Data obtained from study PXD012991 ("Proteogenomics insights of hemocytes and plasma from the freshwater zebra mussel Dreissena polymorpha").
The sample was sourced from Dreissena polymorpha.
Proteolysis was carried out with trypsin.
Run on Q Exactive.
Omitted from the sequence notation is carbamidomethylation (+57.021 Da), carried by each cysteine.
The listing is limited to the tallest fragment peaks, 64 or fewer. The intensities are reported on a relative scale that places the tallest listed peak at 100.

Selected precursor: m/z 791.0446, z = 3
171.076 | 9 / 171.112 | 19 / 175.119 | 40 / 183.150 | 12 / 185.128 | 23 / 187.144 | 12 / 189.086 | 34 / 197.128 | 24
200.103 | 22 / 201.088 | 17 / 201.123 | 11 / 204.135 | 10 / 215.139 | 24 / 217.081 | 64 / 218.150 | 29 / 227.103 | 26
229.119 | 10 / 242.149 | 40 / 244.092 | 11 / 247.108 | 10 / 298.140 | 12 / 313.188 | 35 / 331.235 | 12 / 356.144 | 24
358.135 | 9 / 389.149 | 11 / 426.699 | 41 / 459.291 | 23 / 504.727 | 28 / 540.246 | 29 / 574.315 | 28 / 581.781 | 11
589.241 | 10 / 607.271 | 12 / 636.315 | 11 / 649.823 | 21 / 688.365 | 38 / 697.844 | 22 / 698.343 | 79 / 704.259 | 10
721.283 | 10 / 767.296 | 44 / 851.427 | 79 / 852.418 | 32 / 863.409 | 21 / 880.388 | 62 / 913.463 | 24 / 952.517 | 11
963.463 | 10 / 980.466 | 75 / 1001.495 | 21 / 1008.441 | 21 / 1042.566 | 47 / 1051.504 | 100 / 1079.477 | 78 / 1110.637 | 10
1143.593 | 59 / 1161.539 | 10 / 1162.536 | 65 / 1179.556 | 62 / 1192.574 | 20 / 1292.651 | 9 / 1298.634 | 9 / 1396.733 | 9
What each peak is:
  218.150 y_2 +AK
  331.235 y_3 +L
  459.291 y_4 +Q
  574.315 y_5 +D
  688.365 y_6 +N
  851.427 y_7 +Y
  980.466 y_8 +E
  1051.504 y_9 +A
  1179.556 y_10 +Q
  1292.651 y_11 +I
  217.081 b_2 +SE
  607.271 b_5 +FKD
  767.296 b_6 +C
  880.388 b_7 +I
  1008.441 b_8 +Q
  504.727 b_8(2+)
  1079.477 b_9 +A
  540.246 b_9(2+)
  1192.574 b_10 +I
  201.123 y_2-NH3
  1161.539 y_10-H2O
  1162.536 y_10-NH3
  581.781 y_10-NH3(2+)
  189.086 a_2
  185.128 internal-AI
  200.103 internal-QA
  201.088 internal-AE
  242.149 internal-IQ
  244.092 internal-DQ
  313.188 internal-IQA
  358.135 internal-NDQ
  389.149 internal-DCI
Peptide: SEFKDCIQAIQAEYNDQLAK (99%)
Modified residues: only the fixed ones; Monoisotopic mass: 2370.1162 Da; Precursor error: -1.8 ppm; Backbone bonds with an ion: 15 of 19; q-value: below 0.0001; Order taken from the database: S1-E2, F3-D5, A19-K20